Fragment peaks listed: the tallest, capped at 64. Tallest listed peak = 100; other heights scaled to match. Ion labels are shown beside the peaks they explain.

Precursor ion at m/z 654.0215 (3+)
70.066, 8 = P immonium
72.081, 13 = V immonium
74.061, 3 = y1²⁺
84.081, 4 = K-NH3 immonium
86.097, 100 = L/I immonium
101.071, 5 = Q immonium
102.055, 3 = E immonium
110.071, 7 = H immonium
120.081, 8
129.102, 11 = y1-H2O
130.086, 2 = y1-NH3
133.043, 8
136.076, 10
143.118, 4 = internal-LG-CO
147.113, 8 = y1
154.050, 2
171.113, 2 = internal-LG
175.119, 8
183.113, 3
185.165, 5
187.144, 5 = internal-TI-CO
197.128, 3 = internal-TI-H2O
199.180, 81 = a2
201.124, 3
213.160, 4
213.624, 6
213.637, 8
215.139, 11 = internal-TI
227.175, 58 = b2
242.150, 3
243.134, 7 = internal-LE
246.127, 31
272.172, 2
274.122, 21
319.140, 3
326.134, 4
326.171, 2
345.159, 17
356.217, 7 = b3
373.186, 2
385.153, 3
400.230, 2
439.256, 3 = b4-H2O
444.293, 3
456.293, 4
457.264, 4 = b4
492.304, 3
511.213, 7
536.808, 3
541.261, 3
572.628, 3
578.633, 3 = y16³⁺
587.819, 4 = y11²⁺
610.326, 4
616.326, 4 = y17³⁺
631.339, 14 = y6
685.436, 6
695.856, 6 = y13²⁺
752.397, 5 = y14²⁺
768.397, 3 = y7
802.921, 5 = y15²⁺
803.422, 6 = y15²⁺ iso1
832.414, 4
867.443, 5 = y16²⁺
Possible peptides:
1. ILETIESHLGVHPGQTTK (0.90)
Elemental formula: C86H142N24O28; Theoretical neutral mass: 1959.0425 Da; Precursor mass error: +0.1 ppm; Bonds covered: 9 of 17; Observed mass: 1959.043 Da; Order taken from the database: E6-S7, H8-V11, P13-T17

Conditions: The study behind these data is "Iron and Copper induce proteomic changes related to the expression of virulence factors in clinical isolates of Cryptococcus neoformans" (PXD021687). The specimen is from Cryptococcus neoformans VNI. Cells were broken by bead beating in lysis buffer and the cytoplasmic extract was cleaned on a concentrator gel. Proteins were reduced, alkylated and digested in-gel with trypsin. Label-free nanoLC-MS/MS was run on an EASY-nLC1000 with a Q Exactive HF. Experimental condition: strain: clinical isolate 2807 (VNI); material: cytoplasmic protein extract of yeast cells; medium: minimal medium. Peptides were produced with trypsin as the protease. Instrument for these spectra: Q Exactive HF.